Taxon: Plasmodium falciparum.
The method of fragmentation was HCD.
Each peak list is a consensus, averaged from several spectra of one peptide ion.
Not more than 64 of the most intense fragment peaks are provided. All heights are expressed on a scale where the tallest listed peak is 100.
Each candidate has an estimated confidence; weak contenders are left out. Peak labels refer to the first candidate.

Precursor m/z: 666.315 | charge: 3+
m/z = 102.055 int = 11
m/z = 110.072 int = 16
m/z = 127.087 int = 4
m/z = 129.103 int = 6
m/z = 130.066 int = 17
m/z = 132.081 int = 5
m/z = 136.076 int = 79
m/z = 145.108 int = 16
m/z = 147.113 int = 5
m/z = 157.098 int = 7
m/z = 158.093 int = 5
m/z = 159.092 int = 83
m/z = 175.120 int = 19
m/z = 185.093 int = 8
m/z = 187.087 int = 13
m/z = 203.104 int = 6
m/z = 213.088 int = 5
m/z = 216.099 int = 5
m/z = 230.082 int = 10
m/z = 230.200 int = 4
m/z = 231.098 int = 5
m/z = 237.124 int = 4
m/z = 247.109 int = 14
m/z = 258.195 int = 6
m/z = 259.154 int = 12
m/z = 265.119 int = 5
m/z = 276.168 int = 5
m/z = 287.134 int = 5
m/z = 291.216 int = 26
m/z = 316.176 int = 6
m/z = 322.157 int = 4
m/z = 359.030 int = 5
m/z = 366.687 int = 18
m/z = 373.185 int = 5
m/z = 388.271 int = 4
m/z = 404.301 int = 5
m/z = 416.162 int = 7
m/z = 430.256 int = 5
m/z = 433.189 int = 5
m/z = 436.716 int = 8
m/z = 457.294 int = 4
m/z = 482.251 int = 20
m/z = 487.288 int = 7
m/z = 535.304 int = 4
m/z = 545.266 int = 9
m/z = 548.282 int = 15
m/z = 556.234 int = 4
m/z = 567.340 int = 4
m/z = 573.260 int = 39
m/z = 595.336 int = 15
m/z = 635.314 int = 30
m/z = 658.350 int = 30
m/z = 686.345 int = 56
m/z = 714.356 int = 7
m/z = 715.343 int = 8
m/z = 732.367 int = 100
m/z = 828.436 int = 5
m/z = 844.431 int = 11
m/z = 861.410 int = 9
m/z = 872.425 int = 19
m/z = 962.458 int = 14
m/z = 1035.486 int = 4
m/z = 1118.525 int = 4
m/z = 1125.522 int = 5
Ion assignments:
mz,ion
175.120,y1
276.168,y2
548.282,y5
635.314,y6
732.367,y7
366.687,y7^2
861.410,y8
962.458,y9
1125.522,y10
259.154,b1
316.176,b2
573.260,b4
686.345,b5
872.425,b6
1035.486,b7
158.093,y1-NH3
373.185,y3-NH3
714.356,y7-H2O
715.343,y7-NH3
556.234,b4-NH3
1118.525,b8-H2O
545.266,a4
658.350,a5
844.431,a6
157.098,internal-PS-CO
185.093,internal-PS
203.104,internal-TE-CO
213.088,internal-TE-H2O
216.099,internal-TN
231.098,internal-TE
237.124,internal-YT-CO
247.109,internal-YT-H2O
265.119,internal-YT
102.055,imm. E
136.076,imm. Y
159.092,imm. W
145.108,tag ion
Suggested sequence: [iTRAQ4plex]-NGPC[Carbamidomethyl]LWYTEPSGTNTR [almost certain]
Mods: an iTRAQ 4-plex tag on the N-terminus and carbamidomethylation on C4 | Matched intensity: 76% | Backbone bonds with an ion: 12 of 15 | Order not shown by the fragments: P3-C4, G12-N14